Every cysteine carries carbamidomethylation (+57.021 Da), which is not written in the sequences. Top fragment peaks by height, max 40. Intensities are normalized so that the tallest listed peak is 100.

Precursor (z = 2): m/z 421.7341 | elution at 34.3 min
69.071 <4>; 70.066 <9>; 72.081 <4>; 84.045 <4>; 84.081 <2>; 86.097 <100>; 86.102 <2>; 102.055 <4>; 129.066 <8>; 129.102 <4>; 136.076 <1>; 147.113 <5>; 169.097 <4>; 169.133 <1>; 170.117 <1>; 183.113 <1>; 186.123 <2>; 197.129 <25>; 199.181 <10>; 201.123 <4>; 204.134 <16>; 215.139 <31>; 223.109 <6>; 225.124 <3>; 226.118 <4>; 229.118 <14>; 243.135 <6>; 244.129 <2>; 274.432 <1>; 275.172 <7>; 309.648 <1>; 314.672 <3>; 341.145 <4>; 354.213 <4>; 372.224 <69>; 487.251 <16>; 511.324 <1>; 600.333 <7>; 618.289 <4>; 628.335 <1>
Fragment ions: y1 +K at 147.113, y2 +G at 204.134, y3 +A at 275.172, y4 +P at 372.224, y5 +D at 487.251, y5^2 at 244.129, y6 +I at 600.333, b2 +EI at 243.135, y1-H2O at 129.102, y2-H2O at 186.123, y4-H2O at 354.213, b2-H2O at 225.124, a1 at 102.055, a2 at 215.139, int(AG) at 129.066, int(PA) at 169.097, int(ID-CO) at 201.123, int(PAG) at 226.118, int(ID) at 229.118, int(DPAG) at 341.145, Imm-P at 70.066, Imm-E-H2O at 84.045, Imm-K-NH3 at 84.081, Imm-L/I at 86.097
Best match: EIIDPAGK
Conf.: secure, 99%
PTMs: none; Calculated mass: 841.4545 Da; Precursor error: -1.1 ppm; Explained intensity: 83%; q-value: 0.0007; Observed mass: 841.454 Da; Stretches of unproven order: E1-I2

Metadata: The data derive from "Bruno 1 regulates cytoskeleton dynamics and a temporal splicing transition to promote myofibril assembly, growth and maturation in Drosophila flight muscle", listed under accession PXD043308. This one is from Drosophila melanogaster. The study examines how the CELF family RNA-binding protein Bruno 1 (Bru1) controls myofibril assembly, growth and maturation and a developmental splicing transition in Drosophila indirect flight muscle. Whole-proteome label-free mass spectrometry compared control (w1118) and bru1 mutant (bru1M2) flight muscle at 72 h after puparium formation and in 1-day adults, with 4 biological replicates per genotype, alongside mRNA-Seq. The sample: material: flight muscle. The proteins were cleaved with trypsin. These are HCD spectra acquired on Q Exactive HF.